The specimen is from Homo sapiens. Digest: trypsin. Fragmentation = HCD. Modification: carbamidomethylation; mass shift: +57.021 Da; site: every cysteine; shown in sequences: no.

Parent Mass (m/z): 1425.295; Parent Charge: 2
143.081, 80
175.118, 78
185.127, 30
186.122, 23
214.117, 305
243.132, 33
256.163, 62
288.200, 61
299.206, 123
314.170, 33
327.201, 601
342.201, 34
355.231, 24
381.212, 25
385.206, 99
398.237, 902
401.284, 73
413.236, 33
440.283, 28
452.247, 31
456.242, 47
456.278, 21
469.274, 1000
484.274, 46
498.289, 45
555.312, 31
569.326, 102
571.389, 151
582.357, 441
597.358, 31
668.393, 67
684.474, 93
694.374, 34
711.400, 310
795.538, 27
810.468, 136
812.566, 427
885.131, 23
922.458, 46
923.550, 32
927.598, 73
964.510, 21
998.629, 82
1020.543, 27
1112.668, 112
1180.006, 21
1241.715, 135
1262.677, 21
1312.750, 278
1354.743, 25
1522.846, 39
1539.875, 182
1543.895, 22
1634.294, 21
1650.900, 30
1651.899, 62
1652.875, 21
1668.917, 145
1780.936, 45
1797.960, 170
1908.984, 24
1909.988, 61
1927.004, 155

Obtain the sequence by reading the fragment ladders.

A precursor at m/z 1425.295 with charge 2+ means a neutral mass of 2848.575 Da.

y series, C-terminal end first, starting from the mass of water plus a proton (19.018):
y1 175.118: +156.100 = R
y2 288.200: +113.082 = L/I
y3 401.284: +113.084 = L/I
y5 571.389: +170.105 = a mass that would fit A + V, or G + L/I
y6 684.474: +113.085 = L/I
y7 812.566: +128.092 = K
y8 927.598: +115.032 = D
y9 998.629: +71.031 = A
y10 1112.668: +114.039 = N
y11 1241.715: +129.047 = E
y12 1312.750: +71.035 = A
y14 1539.875: +227.125 = a mass that would fit A + R, or L/I + N, or Q + V
y15 1668.917: +129.042 = E
y16 1797.960: +129.043 = E
y17 1927.004: +129.044 = E
Mass difference, last y ion to MH+: 922.58 = a gap, left open

b series, N-terminal residue first, counted from a proton (1.007):
b? 143.081: +142.074 = a gap consistent with A + A
b? 214.117: +71.036 = A
b? 327.201: +113.084 = L/I
b? 398.237: +71.036 = A
b? 469.274: +71.037 = A
b? 582.357: +113.083 = L/I
b? 711.400: +129.043 = E
b? 810.468: +99.068 = V
b? 923.550: +113.082 = L/I

Together the steps give [142.074 Da]ALAALEVLEEE[227.125 Da]AENADKL[170.105 Da]LLR, with each open stretch written as its mass. Mass does not tell L from I, so L stands for either.

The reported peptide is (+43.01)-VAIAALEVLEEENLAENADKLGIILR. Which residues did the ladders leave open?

142.074 Da is (+43.01)-V, whose residues add up to 142.074.
227.125 Da is NL, whose residues add up to 227.127.
170.105 Da is GI, whose residues add up to 170.106.
The peptide's calculated mass is 2848.555 Da.

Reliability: strong, 90%
Explained peaks: 143.081 = b1+, 175.118 = y1+, 185.127 = int(AI), 186.122 = a2+, 214.117 = b2+, 243.132 = int(LE), 256.163 = int(AIA), 288.200 = y2+, 299.206 = a3+, 314.170 = int(ALE), 327.201 = b3+, 342.201 = int(LEV), 385.206 = int(AALE), 398.237 = b4+, 401.284 = y3+, 413.236 = int(ALEV), 469.274 = b5+, 571.389 = y5+, 582.357 = b6+, 684.474 = y6+, 711.400 = b7+, 795.538 = y7-NH3+, 810.468 = b8+, 812.566 = y7+, 923.550 = b9+, 927.598 = y8+, 998.629 = y9+, 1020.543 = y18++, 1112.668 = y10+, 1241.715 = y11+, 1312.750 = y12+, 1522.846 = y14-NH3+, 1539.875 = y14+, 1650.900 = y15-H2O+, 1651.899 = y15-NH3+, 1668.917 = y15+, 1780.936 = y16-NH3+, 1797.960 = y16+, 1908.984 = y17-H2O+, 1909.988 = y17-NH3+, 1927.004 = y17+